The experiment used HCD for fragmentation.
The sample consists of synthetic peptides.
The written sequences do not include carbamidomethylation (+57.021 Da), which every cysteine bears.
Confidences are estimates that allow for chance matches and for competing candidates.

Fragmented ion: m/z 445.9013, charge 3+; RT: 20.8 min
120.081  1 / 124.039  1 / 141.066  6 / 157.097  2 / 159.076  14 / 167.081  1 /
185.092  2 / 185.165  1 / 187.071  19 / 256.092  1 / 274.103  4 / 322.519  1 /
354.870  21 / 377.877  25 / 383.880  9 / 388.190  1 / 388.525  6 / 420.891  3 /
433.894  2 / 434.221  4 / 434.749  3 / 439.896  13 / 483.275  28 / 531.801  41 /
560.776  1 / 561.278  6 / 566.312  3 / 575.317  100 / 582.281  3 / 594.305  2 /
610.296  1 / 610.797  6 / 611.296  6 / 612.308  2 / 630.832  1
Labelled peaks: 434.749 is y7++, 483.275 is y8++ +P, 531.801 is y9++ +P, 354.870 is y9+++, 575.317 is y10++ +S, 383.880 is y10+++, 187.071 is b2 +GE, 274.103 is b3 +S, 566.312 is y10-H2O++, 630.832 is y11-H2O++, 256.092 is b3-H2O, 159.076 is a2, 439.896 is prec-H2O+++, 157.097 is int. SP-CO, 167.081 is int. SP-H2O, 185.092 is int. SP, 120.081 is imm(F)
Best candidate: GESPPGPRVHFR (confidence 0.90)
Formula: C59H90N20O16
Calculated monoisotopic mass: 1334.6844 Da
Observed mass: 1334.682 Da